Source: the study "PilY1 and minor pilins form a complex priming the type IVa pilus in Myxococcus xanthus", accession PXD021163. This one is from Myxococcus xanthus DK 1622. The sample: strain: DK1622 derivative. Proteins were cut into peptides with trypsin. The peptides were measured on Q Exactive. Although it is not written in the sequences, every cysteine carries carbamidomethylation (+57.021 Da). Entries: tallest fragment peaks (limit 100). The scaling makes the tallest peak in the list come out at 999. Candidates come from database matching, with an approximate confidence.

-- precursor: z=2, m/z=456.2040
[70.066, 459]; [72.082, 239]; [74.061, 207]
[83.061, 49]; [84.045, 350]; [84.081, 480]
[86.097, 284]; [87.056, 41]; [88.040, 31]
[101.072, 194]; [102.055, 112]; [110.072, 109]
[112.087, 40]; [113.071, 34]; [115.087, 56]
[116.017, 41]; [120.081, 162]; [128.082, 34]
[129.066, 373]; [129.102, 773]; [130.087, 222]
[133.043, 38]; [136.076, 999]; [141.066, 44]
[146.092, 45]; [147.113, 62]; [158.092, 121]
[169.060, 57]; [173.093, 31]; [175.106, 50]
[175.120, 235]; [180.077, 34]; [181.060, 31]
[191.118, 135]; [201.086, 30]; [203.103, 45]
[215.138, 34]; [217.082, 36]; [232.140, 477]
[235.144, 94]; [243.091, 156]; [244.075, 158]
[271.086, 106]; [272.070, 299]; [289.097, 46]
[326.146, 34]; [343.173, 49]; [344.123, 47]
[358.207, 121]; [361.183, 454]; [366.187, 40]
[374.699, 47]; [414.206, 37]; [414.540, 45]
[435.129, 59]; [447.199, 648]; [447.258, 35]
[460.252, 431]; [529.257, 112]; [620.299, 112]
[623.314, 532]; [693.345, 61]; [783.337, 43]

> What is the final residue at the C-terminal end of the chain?
Residue: arginine (R).

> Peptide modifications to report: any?
No, none to report.

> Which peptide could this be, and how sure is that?
QCYVEGR
Confidence: 0.99

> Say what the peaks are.
imm(V) at 72.082, imm(E-H2O) at 84.045, a1 at 101.072, imm(E) at 102.055, imm(R-NH3) at 112.087, imm(C(cam)) at 133.043, imm(Y) at 136.076, y1-NH3 at 158.092, y1 at 175.120, y2 at 232.140, b2-H2O at 271.086, b2-NH3 at 272.070, b2 at 289.097, y3-H2O at 343.173, y3 at 361.183, b3-NH3 at 435.129, precursor-H2O^2 at 447.199, y4 at 460.252, y5 at 623.314

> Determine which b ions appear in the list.
b2.

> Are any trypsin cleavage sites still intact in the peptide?
It has none.

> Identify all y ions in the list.
y1, y2, y3, y4 and y5.